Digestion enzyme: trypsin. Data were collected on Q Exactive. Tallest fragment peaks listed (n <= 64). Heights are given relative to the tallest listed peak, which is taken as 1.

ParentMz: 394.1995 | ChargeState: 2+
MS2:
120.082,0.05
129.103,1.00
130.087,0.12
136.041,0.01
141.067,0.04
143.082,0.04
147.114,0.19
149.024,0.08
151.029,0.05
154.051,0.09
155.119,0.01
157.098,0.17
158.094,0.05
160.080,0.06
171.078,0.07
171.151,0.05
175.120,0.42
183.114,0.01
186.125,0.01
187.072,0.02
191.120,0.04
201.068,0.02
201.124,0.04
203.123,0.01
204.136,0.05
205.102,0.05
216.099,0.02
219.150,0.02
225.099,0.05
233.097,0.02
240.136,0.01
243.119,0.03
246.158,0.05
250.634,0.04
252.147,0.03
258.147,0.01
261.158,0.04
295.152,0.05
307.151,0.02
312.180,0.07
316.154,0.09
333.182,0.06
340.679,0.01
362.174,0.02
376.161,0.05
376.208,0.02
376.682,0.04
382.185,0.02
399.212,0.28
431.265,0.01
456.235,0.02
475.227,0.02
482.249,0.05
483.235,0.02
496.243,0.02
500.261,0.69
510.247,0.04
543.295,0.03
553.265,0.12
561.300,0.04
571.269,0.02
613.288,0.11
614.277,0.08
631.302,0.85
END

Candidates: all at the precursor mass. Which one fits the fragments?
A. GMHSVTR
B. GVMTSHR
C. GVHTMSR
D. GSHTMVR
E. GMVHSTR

Choice B, GVMTSHR. Matched b and y ions stand at 2 for A, 8 for B, 5 for C, 2 for D and 4 for E.

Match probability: 99%
Peaks accounted for: a2 at 129.10; b2 at 157.10; y1-NH3 at 158.09; y1 at 175.12; int MT-CO at 205.10; int SH at 225.10; int MT at 233.10; y4++ at 250.63; y2-NH3 at 295.15; y5-H2O++ at 307.15; y2 at 312.18; y5++ at 316.15; y3-NH3 at 382.19; y3 at 399.21; y4-H2O at 482.25; y4-NH3 at 483.24; y4 at 500.26; y5-NH3 at 614.28; y5 at 631.30